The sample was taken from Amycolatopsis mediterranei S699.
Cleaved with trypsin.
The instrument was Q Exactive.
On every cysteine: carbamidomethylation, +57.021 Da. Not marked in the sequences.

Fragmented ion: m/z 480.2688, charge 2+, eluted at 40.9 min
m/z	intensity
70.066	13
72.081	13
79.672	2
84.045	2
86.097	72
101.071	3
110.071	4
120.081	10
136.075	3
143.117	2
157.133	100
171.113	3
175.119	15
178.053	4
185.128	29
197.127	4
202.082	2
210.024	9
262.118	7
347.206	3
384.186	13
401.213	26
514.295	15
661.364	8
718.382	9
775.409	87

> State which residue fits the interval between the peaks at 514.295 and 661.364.
Between the peaks lies a gap of 147.069, matching phenylalanine (F), for which the residue mass is 147.068.

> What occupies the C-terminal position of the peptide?
The residue is arginine (R).

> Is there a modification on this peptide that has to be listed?
Nope.

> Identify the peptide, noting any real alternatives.
1) ALGGFLPER | secure

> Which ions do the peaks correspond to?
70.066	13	immonium P
72.081	13	n/a
79.672	2	n/a
84.045	2	immonium E-18
86.097	72	immonium L/I
101.071	3	n/a
110.071	4	n/a
120.081	10	immonium F
136.075	3	n/a
143.117	2	int. LG-28
157.133	100	a2
171.113	3	int. LG
175.119	15	y1
178.053	4	n/a
185.128	29	b2
197.127	4	n/a
202.082	2	n/a
210.024	9	n/a
262.118	7	int. GGF
347.206	3	n/a
384.186	13	y3-17
401.213	26	y3
514.295	15	y4
661.364	8	y5
718.382	9	y6
775.409	87	y7